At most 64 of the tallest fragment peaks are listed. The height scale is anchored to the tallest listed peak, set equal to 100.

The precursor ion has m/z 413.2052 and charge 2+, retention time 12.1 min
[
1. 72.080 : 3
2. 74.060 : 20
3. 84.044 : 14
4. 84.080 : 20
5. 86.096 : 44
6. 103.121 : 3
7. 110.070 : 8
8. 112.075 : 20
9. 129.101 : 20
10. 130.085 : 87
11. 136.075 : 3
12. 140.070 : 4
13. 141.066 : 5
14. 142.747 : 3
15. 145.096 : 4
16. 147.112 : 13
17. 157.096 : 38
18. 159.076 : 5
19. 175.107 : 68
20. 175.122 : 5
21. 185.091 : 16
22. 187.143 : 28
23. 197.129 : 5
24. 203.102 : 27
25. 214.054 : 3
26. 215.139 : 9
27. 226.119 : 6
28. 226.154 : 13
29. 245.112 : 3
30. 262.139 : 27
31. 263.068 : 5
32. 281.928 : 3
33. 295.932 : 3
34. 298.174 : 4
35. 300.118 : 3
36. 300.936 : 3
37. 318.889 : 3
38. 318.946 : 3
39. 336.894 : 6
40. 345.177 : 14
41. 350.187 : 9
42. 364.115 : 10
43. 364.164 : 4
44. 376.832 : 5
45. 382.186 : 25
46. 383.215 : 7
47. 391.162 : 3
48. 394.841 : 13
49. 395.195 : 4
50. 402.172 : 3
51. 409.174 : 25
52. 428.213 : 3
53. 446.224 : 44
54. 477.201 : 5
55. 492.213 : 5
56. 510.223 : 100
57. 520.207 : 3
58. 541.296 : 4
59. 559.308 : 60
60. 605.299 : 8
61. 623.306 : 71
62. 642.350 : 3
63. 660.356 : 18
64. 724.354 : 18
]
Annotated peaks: 74.06 -> a1, 84.08 -> imm K-NH3, 86.10 -> imm L/I, 129.10 -> y1-H2O, 130.09 -> y1-NH3, 147.11 -> y1, 175.11 -> a2, 185.09 -> b2-H2O, 187.14 -> int(TI-CO), 197.13 -> int(TI-H2O), 203.10 -> b2, 215.14 -> int(TI), 245.11 -> y2-NH3, 262.14 -> y2, 263.07 -> int(M[Oxidation]D), 298.17 -> b3-H2O, 345.18 -> y3-CH4SO, 364.12 -> int(TM[Oxidation]D), 391.16 -> y3-H2O, 409.17 -> y3, 446.22 -> y4-CH4SO, 477.20 -> int(ITM[Oxidation]D), 492.21 -> y4-H2O, 510.22 -> y4, 559.31 -> y5-CH4SO, 605.30 -> y5-H2O, 623.31 -> y5, 660.36 -> y6-CH4SO, 724.35 -> y6
Possible peptides: {"TTITM[Oxidation]DK": "99%"}
Elemental formula: C33H60N8O14S
Precursor error: +1.1 ppm
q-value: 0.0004
Order taken from the database: none

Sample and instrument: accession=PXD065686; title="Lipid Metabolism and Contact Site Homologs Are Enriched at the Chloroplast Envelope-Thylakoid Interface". The origin of the sample is Lathyrus oleraceus. The study asks how lipids move from the chloroplast envelope to the thylakoid membrane, testing for direct membrane contacts. Pea chloroplast membranes were split into inner envelope and thylakoid fractions and then separated on continuous sucrose gradients. Serial gradient fractions were profiled by proteomics to find proteins enriched in an intermediate-density membrane population. Sample details: material: chloroplast membrane fraction; extract: sucrose gradient membrane fraction, in-gel tryptic digest. The proteins underwent trypsin digestion. The experiment used Orbitrap Eclipse as its mass spectrometer.